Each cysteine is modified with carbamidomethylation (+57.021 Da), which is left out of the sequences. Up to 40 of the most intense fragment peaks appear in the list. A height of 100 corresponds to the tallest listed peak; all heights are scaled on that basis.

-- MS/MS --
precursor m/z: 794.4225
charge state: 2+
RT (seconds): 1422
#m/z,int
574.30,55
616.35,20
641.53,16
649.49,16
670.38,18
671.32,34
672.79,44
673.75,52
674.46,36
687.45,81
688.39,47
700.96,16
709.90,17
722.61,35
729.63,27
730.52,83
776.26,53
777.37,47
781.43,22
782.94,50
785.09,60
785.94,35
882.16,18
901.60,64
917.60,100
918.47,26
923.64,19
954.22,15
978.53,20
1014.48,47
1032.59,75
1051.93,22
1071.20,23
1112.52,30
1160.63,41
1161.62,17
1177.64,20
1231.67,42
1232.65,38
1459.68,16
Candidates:
- KDIAQDMVLYHVR 99%
Mods: none | Elemental formula: C70H114N20O20S | Calculated monoisotopic mass: 1586.8239 Da | Intensity explained: 55% | Cleavages seen: 8 of 12 | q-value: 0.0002 | Source protein: Phosphodiesterase (Pde6b, A6KPF9) | Organism: Rattus norvegicus | Order not fixed by the main ion series: D2-I3, M7-V8, H11-R13
Marked peaks:
- 917.60: y7
- 730.52: y12++
- 687.45: y5
- 1032.59: y8
- 901.60: b8
- 574.30: y4
- 688.39: y5 M+1
- 1014.48: b9
- 1231.67: y10
- 1160.63: y9
- 1232.65: y10 M+1
- 671.32: b6
- 918.47: y7 M+1
- 616.35: y10++
- 1177.64: b10
- 670.38: y5-NH3
- 1161.62: y9 M+1
- 1459.68: y12

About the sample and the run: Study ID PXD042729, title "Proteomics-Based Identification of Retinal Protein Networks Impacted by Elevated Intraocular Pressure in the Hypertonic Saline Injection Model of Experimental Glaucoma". Taxonomy: Rattus norvegicus. The peptides come from proteins digested with trypsin. The instrument used was LTQ Orbitrap Velos. Fragment masses are of low resolution, good to about 0.5 m/z.